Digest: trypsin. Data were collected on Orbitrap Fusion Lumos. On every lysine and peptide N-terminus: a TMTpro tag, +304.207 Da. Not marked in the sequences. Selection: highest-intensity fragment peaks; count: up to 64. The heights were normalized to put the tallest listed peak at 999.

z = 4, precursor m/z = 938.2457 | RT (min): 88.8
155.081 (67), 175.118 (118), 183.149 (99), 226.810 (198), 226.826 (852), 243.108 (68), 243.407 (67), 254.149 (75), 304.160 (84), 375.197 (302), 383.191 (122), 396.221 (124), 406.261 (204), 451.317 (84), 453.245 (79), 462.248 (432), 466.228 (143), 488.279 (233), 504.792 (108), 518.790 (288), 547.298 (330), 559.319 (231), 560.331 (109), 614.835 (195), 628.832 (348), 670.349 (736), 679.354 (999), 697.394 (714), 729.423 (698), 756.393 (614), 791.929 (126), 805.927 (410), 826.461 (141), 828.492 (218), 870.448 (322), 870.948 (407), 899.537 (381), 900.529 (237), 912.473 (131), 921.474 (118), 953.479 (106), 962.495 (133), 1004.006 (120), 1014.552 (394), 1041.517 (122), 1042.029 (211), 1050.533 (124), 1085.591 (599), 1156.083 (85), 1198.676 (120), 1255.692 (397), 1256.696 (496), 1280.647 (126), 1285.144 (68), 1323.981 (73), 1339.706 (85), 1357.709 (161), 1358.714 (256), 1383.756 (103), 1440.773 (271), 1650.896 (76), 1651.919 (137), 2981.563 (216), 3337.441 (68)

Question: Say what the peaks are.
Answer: {"b10++": 679.354, "b10-H2O++": 670.349, "b4+": 697.394, "y7+": 729.423, "b12++": 756.393, "y11+": 1085.591, "y13+ M+1": 1256.696, "b6++": 462.248, "b13++": 805.927, "b14++ M+1": 870.948, "y13+": 1255.692, "y10+": 1014.552, "y9+": 899.537, "b9++": 628.832, "b8++": 547.298, "b14++": 870.448, "y3+": 375.197, "b7++": 518.790, "y15+": 1440.773, "b10+ M+1": 1358.714, "y4+": 488.279, "y5+": 559.319, "y8+": 828.492, "b1+": 406.261, "b10+": 1357.709, "b16-H2O++": 962.495, "internal PLGQ": 396.221, "b18++": 1050.533, "internal PGVE": 383.191, "b18-H2O++": 1041.517, "y12+": 1198.676, "y1+": 175.118, "b3+": 560.331, "y14+": 1383.756, "b10-H2O+": 1339.706, "y2+": 304.160, "b6-H2O++": 453.245, "internal PGV": 254.149, "internal GQG": 243.108, "internal PG": 155.081}

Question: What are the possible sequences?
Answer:
- TPGHPEIGYTPGVETTTGPLGQGLAN(deam)AVGLAIAER | high